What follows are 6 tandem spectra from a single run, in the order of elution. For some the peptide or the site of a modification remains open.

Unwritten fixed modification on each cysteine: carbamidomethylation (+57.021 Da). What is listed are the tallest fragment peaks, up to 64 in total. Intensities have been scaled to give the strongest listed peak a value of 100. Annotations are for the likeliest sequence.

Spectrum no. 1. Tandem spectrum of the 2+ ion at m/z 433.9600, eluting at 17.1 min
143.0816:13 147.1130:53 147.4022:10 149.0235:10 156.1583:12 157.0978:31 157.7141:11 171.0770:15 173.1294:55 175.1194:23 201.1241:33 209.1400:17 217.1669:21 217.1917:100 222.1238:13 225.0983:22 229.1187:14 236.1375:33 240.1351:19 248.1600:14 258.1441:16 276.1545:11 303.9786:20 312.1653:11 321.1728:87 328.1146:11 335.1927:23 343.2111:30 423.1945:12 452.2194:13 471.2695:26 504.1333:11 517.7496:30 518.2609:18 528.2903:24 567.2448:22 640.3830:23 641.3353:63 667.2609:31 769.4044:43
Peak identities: no assignments
Leading candidate: no confident match
Precursor neutral mass: 865.905 Da

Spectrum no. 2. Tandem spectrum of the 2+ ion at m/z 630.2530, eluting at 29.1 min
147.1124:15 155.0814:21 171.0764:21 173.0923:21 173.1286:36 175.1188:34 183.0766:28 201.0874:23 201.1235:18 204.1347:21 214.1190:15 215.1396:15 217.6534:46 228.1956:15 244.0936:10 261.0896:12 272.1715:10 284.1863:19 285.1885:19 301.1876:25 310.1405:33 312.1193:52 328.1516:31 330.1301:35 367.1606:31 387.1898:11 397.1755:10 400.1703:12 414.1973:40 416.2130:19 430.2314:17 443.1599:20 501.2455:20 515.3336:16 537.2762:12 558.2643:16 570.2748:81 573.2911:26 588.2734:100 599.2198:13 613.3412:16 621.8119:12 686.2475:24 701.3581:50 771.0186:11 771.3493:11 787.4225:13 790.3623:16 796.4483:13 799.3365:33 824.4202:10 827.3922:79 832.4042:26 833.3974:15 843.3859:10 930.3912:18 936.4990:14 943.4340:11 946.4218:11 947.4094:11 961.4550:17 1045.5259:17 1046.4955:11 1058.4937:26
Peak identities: no assignments
Leading candidate: unassigned
Precursor neutral mass: 1258.491 Da

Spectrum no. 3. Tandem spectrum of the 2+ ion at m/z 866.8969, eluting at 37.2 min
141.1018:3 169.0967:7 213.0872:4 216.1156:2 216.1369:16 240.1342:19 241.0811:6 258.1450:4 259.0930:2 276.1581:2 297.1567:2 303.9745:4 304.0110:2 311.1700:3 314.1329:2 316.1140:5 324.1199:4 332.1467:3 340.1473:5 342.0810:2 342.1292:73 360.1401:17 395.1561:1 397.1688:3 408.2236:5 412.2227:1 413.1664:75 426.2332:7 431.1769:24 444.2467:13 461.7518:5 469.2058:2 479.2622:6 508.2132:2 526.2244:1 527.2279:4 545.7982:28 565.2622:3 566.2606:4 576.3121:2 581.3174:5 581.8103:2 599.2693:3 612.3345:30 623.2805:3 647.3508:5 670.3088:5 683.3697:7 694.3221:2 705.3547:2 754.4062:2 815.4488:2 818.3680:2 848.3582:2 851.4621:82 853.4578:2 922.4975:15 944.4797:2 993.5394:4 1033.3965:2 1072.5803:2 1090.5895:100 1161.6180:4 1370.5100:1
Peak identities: no assignments
Leading candidate: unidentified
Precursor neutral mass: 1731.779 Da

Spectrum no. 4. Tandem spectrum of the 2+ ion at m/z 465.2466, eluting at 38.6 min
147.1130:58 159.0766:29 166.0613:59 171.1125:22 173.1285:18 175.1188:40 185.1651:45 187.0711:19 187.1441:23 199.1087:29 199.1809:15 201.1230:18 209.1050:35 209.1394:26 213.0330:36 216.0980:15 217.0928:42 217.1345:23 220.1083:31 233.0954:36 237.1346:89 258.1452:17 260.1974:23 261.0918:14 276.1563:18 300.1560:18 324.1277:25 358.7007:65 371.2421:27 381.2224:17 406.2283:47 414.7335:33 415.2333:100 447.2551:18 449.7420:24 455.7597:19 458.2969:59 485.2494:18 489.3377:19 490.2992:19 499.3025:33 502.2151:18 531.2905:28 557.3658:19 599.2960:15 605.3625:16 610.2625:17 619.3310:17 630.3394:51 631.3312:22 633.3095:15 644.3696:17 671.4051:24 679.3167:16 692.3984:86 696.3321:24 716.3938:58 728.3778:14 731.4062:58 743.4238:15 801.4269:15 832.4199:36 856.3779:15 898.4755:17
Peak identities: 630.3394 (y5), 175.1188 (y1), 499.3025 (y4), 159.0766 (a2), 371.2421 (y3), 187.0711 (b2), 300.1560 (b3), 743.4238 (y6)
Leading candidate: DALMQPVR, 0.80
Precursor neutral mass: 928.479 Da

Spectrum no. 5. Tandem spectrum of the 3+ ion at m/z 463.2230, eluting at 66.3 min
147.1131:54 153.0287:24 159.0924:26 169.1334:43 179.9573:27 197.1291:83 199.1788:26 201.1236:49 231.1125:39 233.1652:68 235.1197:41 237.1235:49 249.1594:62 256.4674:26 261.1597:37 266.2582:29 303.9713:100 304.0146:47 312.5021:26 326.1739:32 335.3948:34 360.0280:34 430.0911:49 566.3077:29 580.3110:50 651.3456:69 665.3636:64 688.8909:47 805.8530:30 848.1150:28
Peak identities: no assignments
Leading candidate: no confident match
Precursor neutral mass: 1386.647 Da

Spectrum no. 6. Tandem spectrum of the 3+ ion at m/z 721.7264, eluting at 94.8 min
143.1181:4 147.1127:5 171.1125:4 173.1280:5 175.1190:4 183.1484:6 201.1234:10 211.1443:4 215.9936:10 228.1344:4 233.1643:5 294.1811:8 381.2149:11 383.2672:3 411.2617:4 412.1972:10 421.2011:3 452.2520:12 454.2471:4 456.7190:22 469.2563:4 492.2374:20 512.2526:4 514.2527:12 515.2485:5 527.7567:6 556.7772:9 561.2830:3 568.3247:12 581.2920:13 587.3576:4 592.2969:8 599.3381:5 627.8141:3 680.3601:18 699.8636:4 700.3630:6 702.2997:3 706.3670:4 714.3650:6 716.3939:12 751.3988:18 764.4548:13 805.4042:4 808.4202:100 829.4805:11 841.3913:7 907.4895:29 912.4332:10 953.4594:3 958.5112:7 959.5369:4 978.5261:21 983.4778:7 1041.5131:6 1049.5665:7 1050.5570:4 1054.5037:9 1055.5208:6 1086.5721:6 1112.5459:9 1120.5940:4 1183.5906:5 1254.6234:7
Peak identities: no assignments
Leading candidate: not identified
Precursor neutral mass: 2162.157 Da
Seems to contain ions of: LSPITSDPTEAAAVGAVEASFK (3+, m/z 721.04): 147.1127 (y1), 201.1234 (b2), 294.1811 (y2), 381.2149 (y3), 411.2617 (b4), 452.2520 (y4), 581.2920 (y5), 599.3381 (b6), 680.3601 (y6), 714.3650 (b7), 751.3988 (y7), 808.4202 (y8), 907.4895 (y9), 978.5261 (y10), 1041.5131 (b10), 1049.5665 (y11), 1112.5459 (b11), 1120.5940 (y12), 1183.5906 (b12), 1254.6234 (b13)

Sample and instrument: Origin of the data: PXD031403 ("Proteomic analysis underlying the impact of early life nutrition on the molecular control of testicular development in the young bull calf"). Organism(s): Bos taurus. Holstein bull calves were fed a high or moderate plane of nutrition for the first 12 weeks of life. Testes parenchyma proteomes were compared to see how early life nutrition affects testicular development. Experimental condition: material: testes parenchyma. The proteins underwent trypsin digestion. The spectra come from Q Exactive, and fragmentation was by HCD.